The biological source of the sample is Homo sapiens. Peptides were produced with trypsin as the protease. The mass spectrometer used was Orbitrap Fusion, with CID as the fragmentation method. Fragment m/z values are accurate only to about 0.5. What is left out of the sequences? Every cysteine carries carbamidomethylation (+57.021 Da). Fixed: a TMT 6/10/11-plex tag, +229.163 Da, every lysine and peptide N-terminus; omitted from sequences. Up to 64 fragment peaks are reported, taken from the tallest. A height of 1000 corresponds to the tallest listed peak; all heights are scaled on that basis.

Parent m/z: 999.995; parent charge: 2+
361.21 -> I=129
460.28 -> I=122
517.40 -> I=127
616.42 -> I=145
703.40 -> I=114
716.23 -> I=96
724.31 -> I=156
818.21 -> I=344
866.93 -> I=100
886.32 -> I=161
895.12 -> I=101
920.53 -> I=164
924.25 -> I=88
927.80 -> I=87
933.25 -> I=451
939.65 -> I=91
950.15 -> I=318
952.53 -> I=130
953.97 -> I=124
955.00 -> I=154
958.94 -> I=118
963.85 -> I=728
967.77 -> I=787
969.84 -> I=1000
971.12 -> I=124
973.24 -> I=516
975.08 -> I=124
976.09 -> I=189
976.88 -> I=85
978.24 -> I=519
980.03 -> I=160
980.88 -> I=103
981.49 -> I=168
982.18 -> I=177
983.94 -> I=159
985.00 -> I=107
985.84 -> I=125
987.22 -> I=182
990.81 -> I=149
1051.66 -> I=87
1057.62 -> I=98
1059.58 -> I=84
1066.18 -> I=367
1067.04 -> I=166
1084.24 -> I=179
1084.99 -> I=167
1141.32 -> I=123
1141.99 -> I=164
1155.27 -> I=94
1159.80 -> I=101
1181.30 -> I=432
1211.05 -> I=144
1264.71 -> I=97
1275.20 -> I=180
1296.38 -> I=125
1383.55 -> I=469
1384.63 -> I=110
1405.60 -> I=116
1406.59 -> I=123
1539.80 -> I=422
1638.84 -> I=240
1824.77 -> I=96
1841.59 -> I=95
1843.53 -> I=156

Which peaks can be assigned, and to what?
361.21 is b(1), 460.28 is b(2), 616.42 is b(4), 703.40 is b(5), 724.31 is y(6), 818.21 is b(6), 933.25 is b(7), 990.81 is parent-H2O++, 1066.18 is y(9), 1067.04 is y(9) iso1, 1181.30 is y(10), 1296.38 is y(11), 1383.55 is y(12), 1384.63 is y(12) iso1, 1539.80 is y(14), 1638.84 is y(15), 1824.77 is b(15)

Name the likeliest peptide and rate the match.
MVGVSDDVNEYAMALR
How sure: confident, 99%